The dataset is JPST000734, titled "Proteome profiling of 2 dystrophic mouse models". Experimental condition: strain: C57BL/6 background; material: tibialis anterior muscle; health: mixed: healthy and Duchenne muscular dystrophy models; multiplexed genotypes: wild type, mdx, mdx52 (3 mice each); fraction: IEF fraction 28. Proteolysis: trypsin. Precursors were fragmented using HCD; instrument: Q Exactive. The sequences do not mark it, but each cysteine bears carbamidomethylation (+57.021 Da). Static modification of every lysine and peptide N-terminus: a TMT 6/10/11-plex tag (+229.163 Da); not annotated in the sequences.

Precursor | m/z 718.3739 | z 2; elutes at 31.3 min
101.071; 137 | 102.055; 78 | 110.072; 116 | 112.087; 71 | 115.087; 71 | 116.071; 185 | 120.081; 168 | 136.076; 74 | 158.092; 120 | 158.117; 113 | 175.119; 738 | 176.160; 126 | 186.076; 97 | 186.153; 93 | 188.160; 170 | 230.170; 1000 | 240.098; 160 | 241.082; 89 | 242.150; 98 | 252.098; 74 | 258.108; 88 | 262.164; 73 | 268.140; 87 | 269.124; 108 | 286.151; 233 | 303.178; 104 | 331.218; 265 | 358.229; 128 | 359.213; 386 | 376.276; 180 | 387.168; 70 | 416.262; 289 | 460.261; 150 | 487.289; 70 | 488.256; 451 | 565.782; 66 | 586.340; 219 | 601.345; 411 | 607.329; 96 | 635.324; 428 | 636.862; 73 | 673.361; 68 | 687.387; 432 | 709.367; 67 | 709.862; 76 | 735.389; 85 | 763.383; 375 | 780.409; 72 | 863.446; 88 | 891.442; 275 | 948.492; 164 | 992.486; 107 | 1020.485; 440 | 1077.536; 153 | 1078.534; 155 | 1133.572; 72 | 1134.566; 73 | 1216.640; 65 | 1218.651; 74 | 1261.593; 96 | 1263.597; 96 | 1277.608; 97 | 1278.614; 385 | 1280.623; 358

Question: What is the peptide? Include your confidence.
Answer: EEFQQEIQR, probability 99%

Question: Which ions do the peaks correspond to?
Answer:
101.071,imm(Q)
102.055,imm(E)
112.087,imm(R-17)
120.081,imm(F)
158.092,y1-17
175.119,y1
230.170,whole tag
240.098,QE-18 internal
242.150,IQ internal
258.108,QE internal
286.151,y2-17
303.178,y2
331.218,a1
359.213,b1
416.262,y3
460.261,a2
488.256,b2
607.329,a3
635.324,b3
673.361,y5
709.367,precursor-18^2+
709.862,precursor-17^2+
735.389,a4
763.383,b4
863.446,a5
891.442,b5
948.492,y7
992.486,a6
1020.485,b6
1077.536,y8
1078.534,y8 iso1
1133.572,b7
1134.566,b7 iso1

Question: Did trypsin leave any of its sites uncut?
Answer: The peptide contains none.

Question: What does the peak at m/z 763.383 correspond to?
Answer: The ion at m/z 763.383 is b4, corresponding to the first 4 residues (EEFQ), charge 1+.

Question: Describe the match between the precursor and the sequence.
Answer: The calculated m/z equals 718.3726; accordingly, the error equals +1.8 ppm.

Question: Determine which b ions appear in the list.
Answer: b1, b2, b3, b4, b5, b6 and b7.